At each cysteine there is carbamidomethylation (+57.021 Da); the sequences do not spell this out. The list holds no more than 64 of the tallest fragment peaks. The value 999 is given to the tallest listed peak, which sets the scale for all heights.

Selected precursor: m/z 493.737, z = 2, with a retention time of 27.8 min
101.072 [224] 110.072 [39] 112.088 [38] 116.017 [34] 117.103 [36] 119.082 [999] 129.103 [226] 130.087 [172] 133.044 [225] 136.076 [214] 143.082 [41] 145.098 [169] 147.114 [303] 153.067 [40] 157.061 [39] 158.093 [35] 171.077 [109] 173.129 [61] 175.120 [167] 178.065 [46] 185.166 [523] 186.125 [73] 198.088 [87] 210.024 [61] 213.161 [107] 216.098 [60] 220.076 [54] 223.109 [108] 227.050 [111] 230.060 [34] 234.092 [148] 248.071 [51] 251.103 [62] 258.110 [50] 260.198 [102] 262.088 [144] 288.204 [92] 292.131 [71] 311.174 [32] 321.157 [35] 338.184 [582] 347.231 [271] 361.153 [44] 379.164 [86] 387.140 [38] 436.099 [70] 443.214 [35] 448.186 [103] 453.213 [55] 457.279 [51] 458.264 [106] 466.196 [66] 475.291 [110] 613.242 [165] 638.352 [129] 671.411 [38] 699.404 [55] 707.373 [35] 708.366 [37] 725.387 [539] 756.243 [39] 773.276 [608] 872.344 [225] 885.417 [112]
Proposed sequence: TCSYQSLK (very high)
PTMs: only the fixed ones
Calculated mass: 985.4539 Da
Protein: Transmembrane protein (CAALFM_C500100CA, A0A1D8PMU2)
Protein's organism: Candida albicans
Order taken from the database: none
Peak annotations: 725.387 is y6 | 147.114 is y1 | 347.231 is y3 | 129.103 is y1-H2O | 133.044 is imm(C(cam)) | 101.072 is imm(Q) | 136.076 is imm(Y) | 130.087 is y1-NH3 | 234.092 is a2 | 262.088 is b2 | 638.352 is y5 | 885.417 is y7 | 475.291 is y4 | 458.264 is y4-NH3 | 260.198 is y2 | 379.164 is int. SYQ | 466.196 is int. SYQS | 457.279 is y4-H2O | 361.153 is int. SYQ-H2O | 708.366 is y6-NH3 | 707.373 is y6-H2O | 443.214 is y7²⁺
Probably co-isolated: IVCCDYR, charge 2, m/z 493.22; its peaks: 175.120 is y1 | 213.161 is b2 | 338.184 is y2 | 453.213 is y3 | 613.242 is y4 | 773.276 is y5 | 872.344 is y6

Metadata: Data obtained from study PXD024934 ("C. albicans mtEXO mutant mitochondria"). Derived from Candida albicans. Conditions of this sample: material: isolated mitochondria; extract: FASP trypsin digest. Digested with trypsin. MS instrument: LTQ Orbitrap Elite | fragmentation: HCD.